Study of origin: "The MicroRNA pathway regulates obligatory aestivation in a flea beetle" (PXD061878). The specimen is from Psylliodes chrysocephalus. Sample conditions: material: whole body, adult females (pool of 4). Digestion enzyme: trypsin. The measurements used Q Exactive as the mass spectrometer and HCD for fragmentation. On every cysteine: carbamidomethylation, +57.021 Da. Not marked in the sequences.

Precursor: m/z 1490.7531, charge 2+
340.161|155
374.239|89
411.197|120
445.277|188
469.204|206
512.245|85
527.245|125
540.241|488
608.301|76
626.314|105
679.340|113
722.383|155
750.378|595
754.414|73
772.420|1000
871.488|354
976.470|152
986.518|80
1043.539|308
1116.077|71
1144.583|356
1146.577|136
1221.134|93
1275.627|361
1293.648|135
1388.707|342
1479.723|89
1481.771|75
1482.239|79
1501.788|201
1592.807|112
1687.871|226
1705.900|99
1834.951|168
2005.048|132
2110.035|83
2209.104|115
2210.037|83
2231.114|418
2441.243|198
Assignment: APGGQEPLPEGLFWLLMTGDVPTEAQVK (good, 90%)
Mods: none
Monoisotopic mass: 2979.5052 Da
Precursor error: -4.5 ppm
Bond coverage: 16 of 27
Protein match: Citrate synthase (PSYICH_LOCUS8557, A0A9P0CYN4)
Protein's organism: Psylliodes chrysocephalus
Observed mass: 2979.492 Da
Ions assigned: 374.239 = y3, 445.277 = y4, 772.420 = y7, 871.488 = y8, 986.518 = y9, 1043.539 = y10, 1144.583 = y11, 1275.627 = y12, 1388.707 = y13, 1501.788 = y14, 1687.871 = y15, 1834.951 = y16, 2005.048 = y18, 2231.114 = y20, 1116.077 = y20++, 1221.134 = y22++, 411.197 = b5, 540.241 = b6, 750.378 = b8, 976.470 = b10, 1146.577 = b12, 1293.648 = b13, 1479.723 = b14, 1592.807 = b15, 1705.900 = b16, 2110.035 = b20, 2209.104 = b21, 754.414 = y7-H2O, 512.245 = a6, 722.383 = a8, 1481.771 = parent-H2O++, 1482.239 = parent-NH3++, 340.161 = internal PGGQ, 469.204 = internal PGGQE, 527.245 = internal PTEAQ, 626.314 = internal PTEAQV